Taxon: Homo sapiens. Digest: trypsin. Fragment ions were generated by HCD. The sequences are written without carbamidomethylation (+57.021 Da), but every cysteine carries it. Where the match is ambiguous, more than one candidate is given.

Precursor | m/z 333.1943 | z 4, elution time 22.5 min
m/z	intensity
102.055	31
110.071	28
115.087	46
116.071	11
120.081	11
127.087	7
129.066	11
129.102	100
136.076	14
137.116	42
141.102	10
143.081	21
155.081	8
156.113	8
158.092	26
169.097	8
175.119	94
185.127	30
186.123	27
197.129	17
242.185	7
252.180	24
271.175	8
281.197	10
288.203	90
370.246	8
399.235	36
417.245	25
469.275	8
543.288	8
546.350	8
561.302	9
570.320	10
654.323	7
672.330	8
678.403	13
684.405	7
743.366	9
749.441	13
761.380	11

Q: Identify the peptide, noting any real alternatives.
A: AAGKLKAEGSEIR (very strong)

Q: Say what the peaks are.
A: 102.055 = Imm-E | 115.087 = a(2) | 129.066 = AG internal | 143.081 = b(2) | 158.092 = y(1)-NH3 | 175.119 = y(1) | 186.123 = GK internal | 242.185 = KL internal | 271.175 = y(2)-NH3 | 288.203 = y(2) | 370.246 = AGKL internal | 399.235 = y(3)-H2O | 417.245 = y(3) | 543.288 = y(5)-H2O | 561.302 = y(5) | 672.330 = y(6)-H2O | 743.366 = y(7)-H2O | 761.380 = y(7)

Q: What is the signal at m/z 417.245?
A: Assignment for m/z 417.245: y(3), i.e. the last 3 residues (EIR), charge 1+.

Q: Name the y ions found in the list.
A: y1, y2, y3, y5 and y7.